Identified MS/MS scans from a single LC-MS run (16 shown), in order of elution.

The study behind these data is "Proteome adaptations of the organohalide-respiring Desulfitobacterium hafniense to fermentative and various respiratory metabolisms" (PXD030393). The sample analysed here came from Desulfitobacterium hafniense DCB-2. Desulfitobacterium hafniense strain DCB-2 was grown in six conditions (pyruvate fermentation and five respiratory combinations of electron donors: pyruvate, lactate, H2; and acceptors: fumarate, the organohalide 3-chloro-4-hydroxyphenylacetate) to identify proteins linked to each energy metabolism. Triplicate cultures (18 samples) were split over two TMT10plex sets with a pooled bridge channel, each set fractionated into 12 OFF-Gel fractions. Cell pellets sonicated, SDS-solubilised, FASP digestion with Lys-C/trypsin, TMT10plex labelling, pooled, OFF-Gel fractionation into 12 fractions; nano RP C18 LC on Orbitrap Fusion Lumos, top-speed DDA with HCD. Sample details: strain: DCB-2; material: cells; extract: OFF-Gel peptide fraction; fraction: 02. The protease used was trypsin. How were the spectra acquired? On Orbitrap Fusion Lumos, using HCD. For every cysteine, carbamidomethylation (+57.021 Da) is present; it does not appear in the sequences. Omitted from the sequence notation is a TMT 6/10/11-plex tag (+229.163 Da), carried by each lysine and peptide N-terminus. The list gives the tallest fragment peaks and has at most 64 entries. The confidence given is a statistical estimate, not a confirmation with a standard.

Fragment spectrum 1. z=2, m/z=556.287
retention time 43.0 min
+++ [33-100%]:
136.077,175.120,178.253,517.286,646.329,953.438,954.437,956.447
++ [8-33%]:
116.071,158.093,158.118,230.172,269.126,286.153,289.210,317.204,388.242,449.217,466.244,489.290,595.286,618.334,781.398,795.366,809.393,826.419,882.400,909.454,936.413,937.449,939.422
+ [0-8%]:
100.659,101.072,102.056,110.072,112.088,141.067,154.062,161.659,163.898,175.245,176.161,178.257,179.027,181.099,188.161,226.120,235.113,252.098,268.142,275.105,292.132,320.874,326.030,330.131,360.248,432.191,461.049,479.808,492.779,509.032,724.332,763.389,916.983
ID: SAEEYQR
How sure: 99%
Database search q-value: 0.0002
Annotated peaks:
ion	m/z
Imm-Q	101.072
Imm-E	102.056
Imm-R-NH3	112.088
Imm-Y	136.077
y1-NH3	158.093
y1	175.120
tag ion	230.172
y2-NH3	286.153
a1	289.210
internal YQ	292.132
b1	317.204
internal AEE	330.131
a2	360.248
b2	388.242
y3-NH3	449.217
y3	466.244
a3	489.290
b3	517.286
y4	595.286
a4	618.334
b4	646.329
y5	724.332
a5	781.398
y6	795.366
b5	809.393
a6	909.454
b6	937.449

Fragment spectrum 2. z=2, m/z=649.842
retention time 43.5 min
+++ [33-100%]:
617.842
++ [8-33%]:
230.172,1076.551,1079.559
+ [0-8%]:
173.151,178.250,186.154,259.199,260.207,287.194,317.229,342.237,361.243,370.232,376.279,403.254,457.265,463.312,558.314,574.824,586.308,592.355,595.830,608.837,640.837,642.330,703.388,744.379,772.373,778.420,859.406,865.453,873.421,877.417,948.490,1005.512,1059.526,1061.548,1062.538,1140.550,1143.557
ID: GM(+15.99)SEGESK
How sure: 90%
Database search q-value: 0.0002
Annotated peaks:
ion	m/z
tag ion	230.172
a1	259.199
b1	287.194
b2-CH4SO	370.232
y1	376.279
b3-CH4SO	457.265
y2	463.312
b4-CH4SO	586.308
y3	592.355
p-CH4SO++	617.842
p-H2O++	640.837
b6-CH4SO	772.373
y5	778.420
b7-CH4SO	859.406
y6	865.453
y7-CH4SO	948.490

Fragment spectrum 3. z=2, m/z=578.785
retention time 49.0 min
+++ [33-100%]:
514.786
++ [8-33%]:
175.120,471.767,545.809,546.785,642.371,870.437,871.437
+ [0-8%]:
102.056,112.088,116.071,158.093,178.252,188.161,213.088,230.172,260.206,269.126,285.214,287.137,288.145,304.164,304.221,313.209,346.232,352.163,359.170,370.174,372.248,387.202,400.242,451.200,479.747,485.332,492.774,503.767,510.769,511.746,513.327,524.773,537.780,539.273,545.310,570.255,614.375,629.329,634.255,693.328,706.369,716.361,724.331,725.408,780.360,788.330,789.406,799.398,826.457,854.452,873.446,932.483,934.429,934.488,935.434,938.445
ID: M(+15.99)SLEM(+15.99)ER
How sure: 90%
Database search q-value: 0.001
Annotated peaks:
ion	m/z
Imm-E	102.056
Imm-R-NH3	112.088
y1-NH3	158.093
y1	175.120
tag ion	230.172
y2-NH3	287.137
y2	304.164
y3-CH4SO	387.202
b2-CH4SO	400.242
y3	451.200
b3-CH4SO	513.327
p-CH4SO++	546.785
y5-CH4SO	629.329
b4-CH4SO	642.371
y5	693.328
b4	706.369
y6-CH4SO	716.361
y6	780.360
b5-CH4SO	789.406

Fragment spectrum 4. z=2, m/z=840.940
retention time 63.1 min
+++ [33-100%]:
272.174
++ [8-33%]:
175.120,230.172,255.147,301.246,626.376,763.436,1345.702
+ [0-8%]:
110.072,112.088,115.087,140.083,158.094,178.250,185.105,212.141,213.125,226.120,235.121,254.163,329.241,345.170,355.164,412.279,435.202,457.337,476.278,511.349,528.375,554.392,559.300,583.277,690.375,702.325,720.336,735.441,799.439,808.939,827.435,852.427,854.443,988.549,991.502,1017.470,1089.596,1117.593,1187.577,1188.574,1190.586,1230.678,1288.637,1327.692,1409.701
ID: VM(+15.99)VDHPQEIDPR
How sure: 99%
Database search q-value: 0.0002
Annotated peaks:
ion	m/z
Imm-H	110.072
Imm-R-NH3	112.088
y1-NH3	158.094
y1	175.120
internal PQ	226.120
tag ion	230.172
internal HP	235.121
y2-H2O	254.163
y2-NH3	255.147
y2	272.174
a1	301.246
b1	329.241
internal PQE	355.164
b2-CH4SO	412.279
b2	476.278
b3-CH4SO	511.349
internal PQEID	583.277
b4-CH4SO	626.376
b4	690.375
b5-CH4SO	763.436
a5	799.439
p-CH4SO++	808.939
b5	827.435
y7	854.443
b7-CH4SO	988.549
y8	991.502
b8-CH4SO	1117.593
y10-NH3	1188.574
b9-CH4SO	1230.678
y11-CH4SO	1288.637
b10-CH4SO	1345.702
b10	1409.701

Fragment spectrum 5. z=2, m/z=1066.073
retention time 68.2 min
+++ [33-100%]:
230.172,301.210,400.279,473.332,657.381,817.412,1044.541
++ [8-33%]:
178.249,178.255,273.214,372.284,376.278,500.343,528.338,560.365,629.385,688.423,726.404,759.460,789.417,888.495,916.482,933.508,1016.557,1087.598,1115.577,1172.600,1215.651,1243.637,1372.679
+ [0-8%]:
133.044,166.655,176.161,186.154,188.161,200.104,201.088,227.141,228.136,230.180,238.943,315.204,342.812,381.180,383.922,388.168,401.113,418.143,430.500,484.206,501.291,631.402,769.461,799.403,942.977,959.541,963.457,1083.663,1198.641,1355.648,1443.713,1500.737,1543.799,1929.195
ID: AVQECVQAGAEAGASPK
How sure: 99%
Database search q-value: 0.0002
Annotated peaks:
ion	m/z
Imm-C(cam)	133.044
internal QA	200.104
internal AE	201.088
internal VQ	228.136
tag ion	230.172
a1	273.214
b1	301.210
a2	372.284
y1	376.278
internal CVQ	388.168
b2	400.279
internal QEC	418.143
y2	473.332
a3	500.343
b3	528.338
y3	560.365
a4	629.385
y4	631.402
b4	657.381
y5	688.423
y6	759.460
a5	789.417
b5-H2O	799.403
b5	817.412
b6	916.482
y8	959.541
y9	1016.557
b7	1044.541
y10	1087.598
b8	1115.577
b9	1172.600
y11-NH3	1198.641
y11	1215.651
b10	1243.637
b11-NH3	1355.648
b11	1372.679
b12	1443.713
b13	1500.737

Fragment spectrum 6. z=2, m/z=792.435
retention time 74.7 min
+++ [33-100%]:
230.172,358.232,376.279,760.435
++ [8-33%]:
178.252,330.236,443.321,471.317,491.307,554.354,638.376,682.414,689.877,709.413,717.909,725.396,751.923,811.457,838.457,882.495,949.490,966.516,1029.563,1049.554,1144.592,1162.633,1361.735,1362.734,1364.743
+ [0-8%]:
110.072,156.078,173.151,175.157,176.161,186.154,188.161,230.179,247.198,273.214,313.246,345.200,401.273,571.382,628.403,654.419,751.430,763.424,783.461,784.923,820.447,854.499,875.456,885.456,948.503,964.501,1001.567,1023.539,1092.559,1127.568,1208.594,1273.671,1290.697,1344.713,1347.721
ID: QLM(+15.99)QEAFDK
How sure: 99%
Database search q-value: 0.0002
Annotated peaks:
ion	m/z
tag ion	230.172
a1	330.236
b1	358.232
y1	376.279
a2	443.321
b2	471.317
y2	491.307
b3-CH4SO	554.354
y3	638.376
b4-CH4SO	682.414
y4	709.413
p-CH4SO++	760.435
b5-CH4SO	811.457
y5-H2O	820.447
y5	838.457
b5	875.456
b6-CH4SO	882.495
y6-H2O	948.503
y6-NH3	949.490
y6	966.516
b7-CH4SO	1029.563
y7-CH4SO	1049.554
b8-CH4SO	1144.592
y8-CH4SO	1162.633
b8	1208.594

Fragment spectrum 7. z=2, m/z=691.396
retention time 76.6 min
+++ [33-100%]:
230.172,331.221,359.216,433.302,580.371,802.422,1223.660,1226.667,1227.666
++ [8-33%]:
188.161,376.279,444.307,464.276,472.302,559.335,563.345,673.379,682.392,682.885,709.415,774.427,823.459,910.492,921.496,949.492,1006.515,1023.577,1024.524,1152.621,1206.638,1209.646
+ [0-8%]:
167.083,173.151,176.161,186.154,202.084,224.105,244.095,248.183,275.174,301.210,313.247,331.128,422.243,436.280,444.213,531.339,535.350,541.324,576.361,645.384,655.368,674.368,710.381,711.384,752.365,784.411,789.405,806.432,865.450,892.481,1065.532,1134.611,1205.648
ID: ELSNEFGK
How sure: 99%
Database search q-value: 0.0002
Annotated peaks:
ion	m/z
internal SN	202.084
tag ion	230.172
internal NE	244.095
internal SNE	331.128
a1	331.221
b1	359.216
y1	376.279
y2	433.302
internal LSNE	444.213
a2	444.307
b2	472.302
a3	531.339
b3-H2O	541.324
b3	559.335
y3-NH3	563.345
y3	580.371
a4	645.384
b4-H2O	655.368
b4	673.379
p-H2O++	682.392
p-NH3++	682.885
y4	709.415
a5	774.427
b5-H2O	784.411
b5	802.422
y5-NH3	806.432
y5	823.459
y6-H2O	892.481
y6	910.492
a6	921.496
b6	949.492
b7	1006.515
y7	1023.577

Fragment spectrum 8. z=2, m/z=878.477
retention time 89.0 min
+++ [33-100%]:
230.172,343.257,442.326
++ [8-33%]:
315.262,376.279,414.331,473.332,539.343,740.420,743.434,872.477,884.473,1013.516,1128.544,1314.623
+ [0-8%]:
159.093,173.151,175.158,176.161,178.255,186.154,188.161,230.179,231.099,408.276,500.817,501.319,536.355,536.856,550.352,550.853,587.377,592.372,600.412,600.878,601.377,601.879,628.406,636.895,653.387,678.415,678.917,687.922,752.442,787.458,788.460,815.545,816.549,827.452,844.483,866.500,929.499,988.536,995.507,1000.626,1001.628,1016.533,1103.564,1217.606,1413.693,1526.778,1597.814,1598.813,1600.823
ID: LVWDEGSSNYK
How sure: 99%
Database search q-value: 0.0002
Annotated peaks:
ion	m/z
Imm-W	159.093
tag ion	230.172
a1	315.262
b1	343.257
y1	376.279
a2	414.331
b2	442.326
y2	539.343
a3	600.412
b3	628.406
y3	653.387
y4	740.420
b4	743.434
y5	827.452
a5	844.483
b5	872.477
y6	884.473
b6	929.499
a7	988.536
y7-H2O	995.507
y7	1013.516
b7	1016.533
b8	1103.564
y8	1128.544
b9	1217.606
y9	1314.623
y10	1413.693

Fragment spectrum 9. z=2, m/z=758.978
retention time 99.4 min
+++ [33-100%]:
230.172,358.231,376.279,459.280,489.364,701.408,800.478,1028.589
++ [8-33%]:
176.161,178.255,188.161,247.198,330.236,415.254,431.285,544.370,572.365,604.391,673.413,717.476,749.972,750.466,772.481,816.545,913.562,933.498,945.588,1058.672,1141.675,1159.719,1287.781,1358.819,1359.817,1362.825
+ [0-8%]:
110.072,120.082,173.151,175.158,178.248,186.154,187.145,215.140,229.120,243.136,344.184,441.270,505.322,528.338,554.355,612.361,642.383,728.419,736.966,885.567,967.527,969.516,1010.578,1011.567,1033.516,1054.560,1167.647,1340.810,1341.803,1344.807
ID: QTLEVLDLK
How sure: 99%
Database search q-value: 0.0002
Annotated peaks:
ion	m/z
internal TL-CO	187.145
internal TL	215.140
internal EV	229.120
tag ion	230.172
internal LE	243.136
a1	330.236
internal TLE	344.184
b1	358.231
y1	376.279
a2	431.285
b2-H2O	441.270
b2	459.280
y2	489.364
a3	544.370
b3-H2O	554.355
b3	572.365
y3	604.391
a4	673.413
b4	701.408
y4	717.476
p-H2O++	749.972
p-NH3++	750.466
a5	772.481
b5	800.478
y5	816.545
a6	885.567
b6	913.562
y6	945.588
b7-H2O	1010.578
b7-NH3	1011.567
b7	1028.589
y7	1058.672
b8	1141.675
y8	1159.719

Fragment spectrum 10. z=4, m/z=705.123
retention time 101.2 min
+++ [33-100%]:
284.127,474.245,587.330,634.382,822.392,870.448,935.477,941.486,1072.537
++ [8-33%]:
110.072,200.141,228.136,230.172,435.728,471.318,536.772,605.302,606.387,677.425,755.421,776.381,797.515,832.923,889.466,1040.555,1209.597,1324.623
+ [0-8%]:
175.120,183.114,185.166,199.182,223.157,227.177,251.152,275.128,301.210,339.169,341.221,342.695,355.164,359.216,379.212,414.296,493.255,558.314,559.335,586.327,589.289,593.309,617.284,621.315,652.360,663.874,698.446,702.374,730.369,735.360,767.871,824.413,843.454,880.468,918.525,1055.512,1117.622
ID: EDLPADAVILNLDHHISNQNFGR
How sure: 99%
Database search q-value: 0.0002
Annotated peaks:
ion	m/z
Imm-H	110.072
y1	175.120
internal IL-CO	199.182
internal LN-CO	200.141
internal HI-CO	223.157
internal IL	227.177
internal LN	228.136
tag ion	230.172
internal HI	251.152
internal HH	275.128
internal PAD	284.127
internal ILN	341.221
internal PADA	355.164
b1	359.216
y3	379.212
b2	474.245
y4	493.255
y9++	536.772
a3	559.335
b3	587.330
y15+++	593.309
y10++	605.302
y5	621.315
y6	735.360
b5	755.421
y13-NH3++	767.871
y13++	776.381
y7	822.392
y14-NH3++	824.413
y14++	832.923
b6	870.448
y15-H2O++	880.468
y15++	889.466
y8	935.477
b7	941.486
b8	1040.555
y9-NH3	1055.512
y9	1072.537
y10	1209.597
y11	1324.623

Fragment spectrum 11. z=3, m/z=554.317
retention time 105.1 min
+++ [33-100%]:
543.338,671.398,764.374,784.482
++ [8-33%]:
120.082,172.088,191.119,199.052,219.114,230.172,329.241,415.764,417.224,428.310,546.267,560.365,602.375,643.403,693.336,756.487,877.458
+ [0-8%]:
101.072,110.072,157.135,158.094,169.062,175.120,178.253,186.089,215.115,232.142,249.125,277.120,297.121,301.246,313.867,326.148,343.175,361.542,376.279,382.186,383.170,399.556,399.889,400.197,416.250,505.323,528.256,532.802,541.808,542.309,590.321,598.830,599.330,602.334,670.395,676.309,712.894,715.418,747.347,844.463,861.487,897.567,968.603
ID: VVDQILAFEGQGR
How sure: 99%
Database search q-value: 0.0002
Annotated peaks:
ion	m/z
Imm-Q	101.072
Imm-F	120.082
y1-NH3	158.094
y1	175.120
internal GQ	186.089
internal AF-CO	191.119
y2-NH3	215.115
internal AF	219.114
tag ion	230.172
y2	232.142
internal FE-CO	249.125
internal FE	277.120
a1	301.246
b1	329.241
y3-NH3	343.175
y4-NH3	400.197
y4	417.224
b2	428.310
y5-H2O	528.256
b3	543.338
y5	546.267
a4	643.403
b4	671.398
y6-NH3	676.309
y6	693.336
y7-NH3	747.347
a5	756.487
y7	764.374
b5	784.482
y8	877.458
b6	897.567
b7	968.603

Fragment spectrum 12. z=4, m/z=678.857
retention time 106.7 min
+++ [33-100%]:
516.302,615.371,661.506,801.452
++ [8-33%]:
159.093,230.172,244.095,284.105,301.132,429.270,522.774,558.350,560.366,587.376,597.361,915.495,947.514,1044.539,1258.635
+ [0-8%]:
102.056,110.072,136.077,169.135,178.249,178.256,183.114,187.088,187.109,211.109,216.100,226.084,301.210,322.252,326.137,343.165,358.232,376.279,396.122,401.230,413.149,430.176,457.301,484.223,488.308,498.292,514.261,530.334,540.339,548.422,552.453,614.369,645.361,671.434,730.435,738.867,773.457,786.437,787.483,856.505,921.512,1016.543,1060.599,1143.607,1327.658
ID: QVTLPVDEHHYQDYLDEILR
How sure: 90%
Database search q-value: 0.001
Annotated peaks:
ion	m/z
Imm-E	102.056
Imm-H	110.072
Imm-Y	136.077
tag ion	230.172
b1	358.232
b2	457.301
y4	530.334
b3-H2O	540.339
b3	558.350
y5	645.361
b4	671.434
y7	921.512
y10	1327.658

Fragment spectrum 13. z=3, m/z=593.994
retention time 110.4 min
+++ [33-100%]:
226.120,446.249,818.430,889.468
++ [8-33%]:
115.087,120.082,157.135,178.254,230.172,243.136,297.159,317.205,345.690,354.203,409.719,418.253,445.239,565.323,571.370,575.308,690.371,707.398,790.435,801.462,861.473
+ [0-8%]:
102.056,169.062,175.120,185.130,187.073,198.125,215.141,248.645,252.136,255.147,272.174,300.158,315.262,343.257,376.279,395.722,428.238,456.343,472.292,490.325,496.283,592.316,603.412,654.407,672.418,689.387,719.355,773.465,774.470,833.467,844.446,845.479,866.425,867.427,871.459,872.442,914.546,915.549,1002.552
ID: IIDTELFSCSLPR
How sure: 90%
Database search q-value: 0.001
Annotated peaks:
ion	m/z
Imm-E	102.056
Imm-F	120.082
y1	175.120
tag ion	230.172
y2-NH3	255.147
y2	272.174
a1	315.262
b1	343.257
b2	456.343
y4	472.292
b3	571.370
b4-H2O	654.407
b4	672.418
y6	719.355
a5	773.465
b5	801.462
y7	866.425
b6	914.546
b6 iso1	915.549

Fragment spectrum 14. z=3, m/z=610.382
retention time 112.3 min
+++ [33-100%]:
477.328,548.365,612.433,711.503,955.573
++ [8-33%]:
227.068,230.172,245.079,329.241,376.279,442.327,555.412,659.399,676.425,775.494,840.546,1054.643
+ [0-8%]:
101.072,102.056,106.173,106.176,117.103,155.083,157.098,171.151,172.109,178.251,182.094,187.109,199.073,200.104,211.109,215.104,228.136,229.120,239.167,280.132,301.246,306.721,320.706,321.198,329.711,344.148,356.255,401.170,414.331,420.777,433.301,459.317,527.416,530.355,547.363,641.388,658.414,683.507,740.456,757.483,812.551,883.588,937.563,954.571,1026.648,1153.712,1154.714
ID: VLLGVEDVVQATK
How sure: 99%
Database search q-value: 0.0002
Annotated peaks:
ion	m/z
Imm-Q	101.072
Imm-E	102.056
internal GV	157.098
internal QA-CO	172.109
internal DV-CO	187.109
internal QA	200.104
internal VE-H2O	211.109
internal DV	215.104
internal ED-H2O	227.068
internal VQ	228.136
internal VE	229.120
tag ion	230.172
y2++	239.167
internal ED	245.079
a1	301.246
b1	329.241
y4-H2O++	329.711
internal VED	344.148
y1	376.279
internal GVED	401.170
a2	414.331
b2	442.327
y2-H2O	459.317
y2	477.328
a3	527.416
y3-H2O	530.355
y3	548.365
b3	555.412
b4	612.433
y4-H2O	658.414
y4-NH3	659.399
y4	676.425
a5	683.507
b5	711.503
y5-H2O	757.483
y5	775.494
a6	812.551
b6	840.546
b7-H2O	937.563
b7	955.573
a8	1026.648
b8	1054.643
b9	1153.712
b9 iso1	1154.714

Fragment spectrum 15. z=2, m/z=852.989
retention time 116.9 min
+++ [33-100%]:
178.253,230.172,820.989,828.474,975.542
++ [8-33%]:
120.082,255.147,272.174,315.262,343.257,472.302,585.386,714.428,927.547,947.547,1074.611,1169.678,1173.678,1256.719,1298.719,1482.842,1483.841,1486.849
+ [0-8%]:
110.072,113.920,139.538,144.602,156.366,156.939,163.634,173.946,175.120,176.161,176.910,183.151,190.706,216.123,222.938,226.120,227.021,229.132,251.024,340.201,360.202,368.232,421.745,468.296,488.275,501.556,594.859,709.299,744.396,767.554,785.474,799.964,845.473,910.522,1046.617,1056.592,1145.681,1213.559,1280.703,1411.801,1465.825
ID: LELENFVVM(+15.99)IPR
How sure: 99%
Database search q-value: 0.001
Annotated peaks:
ion	m/z
Imm-F	120.082
y1	175.120
tag ion	230.172
y2-NH3	255.147
y2	272.174
a1	315.262
b1	343.257
y3-NH3	368.232
y4-CH4SO	468.296
b2	472.302
b3	585.386
b4	714.428
p-CH4SO++	820.989
b5	828.474
y8-CH4SO	927.547
a6	947.547
b6	975.542
a7	1046.617
b7-H2O	1056.592
b7	1074.611
a8	1145.681
y10-CH4SO	1169.678
b8	1173.678
b9-CH4SO	1256.719
y11-CH4SO	1298.719

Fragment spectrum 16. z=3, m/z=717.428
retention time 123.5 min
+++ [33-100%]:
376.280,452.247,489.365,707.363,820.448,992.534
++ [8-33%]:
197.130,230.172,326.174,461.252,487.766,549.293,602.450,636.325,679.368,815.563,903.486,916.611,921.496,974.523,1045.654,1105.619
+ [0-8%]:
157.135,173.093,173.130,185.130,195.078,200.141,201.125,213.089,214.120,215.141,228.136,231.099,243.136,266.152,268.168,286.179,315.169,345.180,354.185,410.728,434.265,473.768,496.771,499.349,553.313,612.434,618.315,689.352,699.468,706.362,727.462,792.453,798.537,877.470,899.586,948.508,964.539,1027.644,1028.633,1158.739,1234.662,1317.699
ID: GFDSAITAIETVNLLK
How sure: 99%
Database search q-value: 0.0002
Annotated peaks:
ion	m/z
internal AI-CO	157.135
internal TA	173.093
internal TV-CO	173.130
internal AI	185.130
internal IT-H2O	197.130
internal NL-CO	200.141
internal TV	201.125
internal ET-H2O	213.089
internal VN	214.120
internal IT	215.141
internal NL	228.136
tag ion	230.172
internal ET	231.099
internal IE	243.136
internal AIT-H2O	268.168
internal AIT	286.179
internal TVN	315.169
y1	376.280
b2	434.265
y2	489.365
b3	549.293
y3	602.450
b4-H2O	618.315
b4	636.325
a5	679.368
b5-H2O	689.352
y4-NH3	699.468
b5	707.363
a6	792.453
y5-NH3	798.537
y5	815.563
b6	820.448
y6-NH3	899.586
b7-H2O	903.486
y6	916.611
b7	921.496
a8	964.539
b8-H2O	974.523
b8	992.534
y7-H2O	1027.644
y7-NH3	1028.633
y7	1045.654
b9	1105.619
y8	1158.739
b10	1234.662
b11-H2O	1317.699